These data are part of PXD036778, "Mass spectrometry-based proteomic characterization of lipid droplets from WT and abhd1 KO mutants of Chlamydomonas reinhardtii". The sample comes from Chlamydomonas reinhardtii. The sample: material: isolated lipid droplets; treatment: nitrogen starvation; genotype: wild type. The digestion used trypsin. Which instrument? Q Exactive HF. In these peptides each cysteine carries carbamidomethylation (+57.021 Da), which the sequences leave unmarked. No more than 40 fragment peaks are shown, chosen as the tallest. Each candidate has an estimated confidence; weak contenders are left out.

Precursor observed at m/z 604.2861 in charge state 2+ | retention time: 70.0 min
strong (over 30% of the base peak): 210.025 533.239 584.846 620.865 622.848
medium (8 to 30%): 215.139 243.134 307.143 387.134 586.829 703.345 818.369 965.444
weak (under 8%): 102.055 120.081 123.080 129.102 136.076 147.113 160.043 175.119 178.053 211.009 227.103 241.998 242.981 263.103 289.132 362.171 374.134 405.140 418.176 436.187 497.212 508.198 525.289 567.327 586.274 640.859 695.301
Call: LEFDVAPECK [secure, 99%]
PTMs: only the fixed ones
Calculated mass: 1206.5591 Da
Cleavages seen: 7 of 9
Assigned peaks: 533.239 y4, 307.143 y2, 965.444 y8, 215.139 a2, 243.134 b2, 818.369 y7, 703.345 y6, 387.134 int. PEC, 436.187 y3, 418.176 y3-18, 120.081 imm(F), 227.103 int. PE, 289.132 y2-18, 263.103 int. FD, 129.102 y1-18, 147.113 y1, 362.171 int. FDV, 102.055 imm(E)